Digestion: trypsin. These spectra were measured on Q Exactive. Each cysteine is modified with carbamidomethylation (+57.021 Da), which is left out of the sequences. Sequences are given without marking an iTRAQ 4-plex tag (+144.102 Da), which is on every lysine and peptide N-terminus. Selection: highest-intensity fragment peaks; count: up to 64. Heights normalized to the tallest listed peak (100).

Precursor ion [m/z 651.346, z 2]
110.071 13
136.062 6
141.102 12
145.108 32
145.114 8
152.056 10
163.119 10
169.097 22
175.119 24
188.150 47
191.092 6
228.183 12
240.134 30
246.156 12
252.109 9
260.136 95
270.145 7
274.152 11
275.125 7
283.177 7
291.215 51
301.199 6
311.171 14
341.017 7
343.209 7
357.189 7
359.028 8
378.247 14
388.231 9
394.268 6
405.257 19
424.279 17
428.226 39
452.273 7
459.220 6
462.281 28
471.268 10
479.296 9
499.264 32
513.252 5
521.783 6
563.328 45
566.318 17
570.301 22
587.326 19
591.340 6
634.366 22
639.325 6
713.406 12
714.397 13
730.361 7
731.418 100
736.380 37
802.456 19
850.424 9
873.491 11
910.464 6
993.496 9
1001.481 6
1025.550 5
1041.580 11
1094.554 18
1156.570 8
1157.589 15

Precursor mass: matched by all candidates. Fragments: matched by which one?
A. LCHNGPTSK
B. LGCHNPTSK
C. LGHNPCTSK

Answer: C

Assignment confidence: high, 99%
Fragment assignments:
ion	m/z
imm H	110.071
whole tag	145.108
y1+	291.215
y2+	378.247
a3+	424.279
b3+	452.273
y3+	479.296
b4+	566.318
y4+	639.325
y5+	736.380
y6+	850.424